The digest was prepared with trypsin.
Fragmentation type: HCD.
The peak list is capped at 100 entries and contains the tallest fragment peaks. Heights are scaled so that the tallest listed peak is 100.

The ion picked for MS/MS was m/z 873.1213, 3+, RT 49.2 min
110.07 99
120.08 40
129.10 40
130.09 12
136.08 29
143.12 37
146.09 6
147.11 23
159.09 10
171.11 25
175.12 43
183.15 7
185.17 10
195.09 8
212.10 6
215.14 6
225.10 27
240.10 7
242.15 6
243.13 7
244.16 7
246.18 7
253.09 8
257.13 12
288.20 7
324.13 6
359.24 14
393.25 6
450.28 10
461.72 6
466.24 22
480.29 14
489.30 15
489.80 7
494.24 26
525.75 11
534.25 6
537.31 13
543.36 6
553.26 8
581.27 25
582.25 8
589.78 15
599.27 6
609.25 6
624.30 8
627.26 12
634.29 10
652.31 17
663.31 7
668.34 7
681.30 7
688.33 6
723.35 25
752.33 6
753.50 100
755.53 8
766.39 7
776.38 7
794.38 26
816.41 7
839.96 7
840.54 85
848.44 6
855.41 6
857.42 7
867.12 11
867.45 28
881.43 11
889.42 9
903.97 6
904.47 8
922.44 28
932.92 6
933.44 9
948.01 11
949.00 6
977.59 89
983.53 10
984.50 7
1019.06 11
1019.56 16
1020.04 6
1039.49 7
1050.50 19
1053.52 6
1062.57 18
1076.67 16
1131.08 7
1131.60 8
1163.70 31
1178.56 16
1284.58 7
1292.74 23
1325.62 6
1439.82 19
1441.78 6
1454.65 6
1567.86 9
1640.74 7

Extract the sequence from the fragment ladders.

For precursor m/z 873.1213 and charge 3+: neutral mass 2616.342 Da.

y fragments, read from the C-terminus, starting with one water and one proton (19.018):
y1 175.12: +156.10 = R
y2 288.20: +113.08 = L/I
y3 359.24: +71.04 = A
y5 543.36: +184.12 = possibly A + L/I
y7 753.50: +210.14 = possibly L/I + P
y8 840.54: +87.04 = S
y9 977.59: +137.05 = H
y10 1076.67: +99.08 = V
y11 1163.70: +87.03 = S
y12 1292.74: +129.04 = E
y13 1439.82: +147.08 = F
y14 1567.86: +128.04 = Q
MH+ exceeds the last y ion by 1049.49, corresponding to residues left unassigned

The b ions, taken from the N-terminus, build up from a proton (1.007):
b2 171.11: +170.10 = possibly A + V, or G + L/I
b3 242.15: +71.04 = A
b5 494.24: +252.09 = possibly D + H
b6 581.27: +87.03 = S
b7 652.31: +71.04 = A
b8 723.35: +71.04 = A
b9 794.38: +71.03 = A
b10 922.44: +128.06 = Q
b11 1050.50: +128.06 = Q
b12 1178.56: +128.06 = Q
b13 1325.62: +147.06 = F
b14 1454.65: +129.03 = E
b? 1640.74: +186.09 = possibly W, or S + V

The steps fix [gap 170.10]A[gap 252.09]SAAAQQQFESVHS[gap 210.14][gap 184.12]ALR, where a mass stands for residues that they leave open. L is written for L/I.

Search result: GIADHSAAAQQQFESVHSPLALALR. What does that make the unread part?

170.10: GI, 170.106 by calculation
252.09: DH, 252.086 by calculation
210.14: PL, 210.137 by calculation
184.12: AL, 184.121 by calculation
Total: 2616.341 Da calculated, 2616.342 Da from the precursor.

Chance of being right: 99%
Interpreted peaks:
* 110.07 = H immonium
* 120.08 = F immonium
* 143.12 = a2
* 171.11 = b2
* 175.12 = y1
* 225.10 = int. HS
* 242.15 = b3
* 253.09 = int. DH
* 257.13 = int. QQ
* 288.20 = y2
* 324.13 = int. ADH
* 359.24 = y3
* 461.72 = b10++
* 466.24 = a5
* 480.29 = y9-H2O++
* 489.30 = y9++
* 494.24 = b5
* 525.75 = b11++
* 543.36 = y5
* 581.27 = b6
* 589.78 = b12++
* 634.29 = b7-H2O
* 652.31 = b7
* 663.31 = b13++
* 723.35 = b8
* 753.50 = y7
* 766.39 = a9
* 776.38 = b9-H2O
* 794.38 = b9
* 839.96 = y15-NH3++
* 840.54 = y8
* 867.12 = precursor-H2O+++
* 867.45 = precursor-NH3+++
* 889.42 = b17++
* 903.97 = y16-NH3++
* 904.47 = y16-NH3++ isotope
* 922.44 = b10
* 932.92 = b18++
* 948.01 = y17++
* 977.59 = y9
* 983.53 = y18++
* 1019.06 = y19++
* 1019.56 = y19++ isotope
* 1050.50 = b11
* 1062.57 = y20++
* 1076.67 = y10
* 1131.08 = y21++
* 1163.70 = y11
* 1178.56 = b12
* 1292.74 = y12
* 1325.62 = b13
* 1439.82 = y13
* 1454.65 = b14
* 1567.86 = y14
* 1640.74 = b16